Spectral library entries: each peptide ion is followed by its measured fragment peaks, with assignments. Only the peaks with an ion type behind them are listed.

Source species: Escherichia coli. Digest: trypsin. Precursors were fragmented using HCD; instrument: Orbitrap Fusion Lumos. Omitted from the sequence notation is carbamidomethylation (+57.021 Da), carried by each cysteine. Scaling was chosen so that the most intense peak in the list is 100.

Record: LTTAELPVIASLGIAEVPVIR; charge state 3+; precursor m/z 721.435
171.113 4 LG internal
175.119 6 y1
187.145 5 a2
197.129 4 b2-H2O
215.140 12 b2
302.136 4 TAE internal
310.213 6 LPV internal
381.251 4 PVIA internal
484.326 49 y4
498.258 6 b5-H2O
516.268 8 b5
583.395 35 y5
601.358 4 a6
611.342 9 b6-H2O
629.353 17 b6
712.438 65 y6
767.474 5 y15^2
783.476 100 y7
825.475 11 b8
896.560 20 y8
938.558 13 b9
953.581 87 y9
1009.596 8 b10
1066.666 6 y10
1078.618 16 b11-H2O
1096.626 6 b11
1153.704 5 y11
1224.736 5 y12
1248.721 5 b13-H2O
1266.734 17 b13
Certainty: firm, 99%